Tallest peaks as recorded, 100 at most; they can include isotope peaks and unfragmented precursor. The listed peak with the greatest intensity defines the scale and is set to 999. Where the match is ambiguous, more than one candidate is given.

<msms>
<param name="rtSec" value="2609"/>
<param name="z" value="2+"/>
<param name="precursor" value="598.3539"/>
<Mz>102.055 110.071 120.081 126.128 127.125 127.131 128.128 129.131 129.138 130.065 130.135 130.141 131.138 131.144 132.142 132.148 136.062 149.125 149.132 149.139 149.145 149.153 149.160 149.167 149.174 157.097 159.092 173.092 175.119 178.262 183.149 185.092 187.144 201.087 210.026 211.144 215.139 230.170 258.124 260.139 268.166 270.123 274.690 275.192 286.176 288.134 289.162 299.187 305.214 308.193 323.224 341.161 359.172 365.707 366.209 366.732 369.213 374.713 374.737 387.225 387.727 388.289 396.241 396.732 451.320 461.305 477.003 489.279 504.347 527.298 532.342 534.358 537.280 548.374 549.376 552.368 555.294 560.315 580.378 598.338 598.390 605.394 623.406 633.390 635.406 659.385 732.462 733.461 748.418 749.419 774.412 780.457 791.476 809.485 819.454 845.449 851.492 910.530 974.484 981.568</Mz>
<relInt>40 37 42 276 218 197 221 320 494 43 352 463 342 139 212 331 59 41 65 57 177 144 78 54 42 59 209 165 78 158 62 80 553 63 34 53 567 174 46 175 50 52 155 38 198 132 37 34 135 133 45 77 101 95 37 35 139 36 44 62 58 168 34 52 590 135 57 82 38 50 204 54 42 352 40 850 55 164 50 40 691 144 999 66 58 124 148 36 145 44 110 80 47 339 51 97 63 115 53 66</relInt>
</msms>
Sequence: TLATWATK[TMTpro]
Match confidence: high, 99%
Mods: a TMTpro tag on K8
Calculated mass: 1194.6933 Da
Matched intensity: 63%
Backbone bonds with an ion: 6 of 7
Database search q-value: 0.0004
Species: Mus musculus
Fragment ions: y1 (451.320) | y2 (552.368) | y3 (623.406) | y4 (809.485) | y5 (910.530) | y6 (981.568) | b2 (215.139) | b3 (286.176) | b4 (387.225) | y2-H2O (534.358) | y3-H2O (605.394) | y4-H2O (791.476) | y4-H2O 2+ (396.241) | y4-NH3 2+ (396.732) | b3-H2O (268.166) | b4-H2O (369.213) | b5-H2O (555.294) | a2 (187.144) | int. AT (173.092) | int. WA (258.124) | int. TW-CO (260.139) | int. TW-H2O (270.123) | int. TW (288.134) | int. ATW-H2O (341.161) | int. ATW (359.172) | immonium W (159.092) | tag ion (305.214) | tag reporter (126.128) | tag reporter (127.125) | tag reporter (127.131) | tag reporter (128.128) | tag reporter (129.131) | tag reporter (129.138) | tag reporter (130.135) | tag reporter (130.141) | tag reporter (131.138) | tag reporter (131.144) | tag reporter (132.142) | tag reporter (132.148)

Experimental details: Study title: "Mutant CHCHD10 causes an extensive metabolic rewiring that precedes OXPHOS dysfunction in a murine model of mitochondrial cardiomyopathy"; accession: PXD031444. Sample: Mus musculus. The sample: material: heart. The peptides come from proteins digested with trypsin. The instrument was Orbitrap Fusion Lumos, and the fragmentation method was HCD.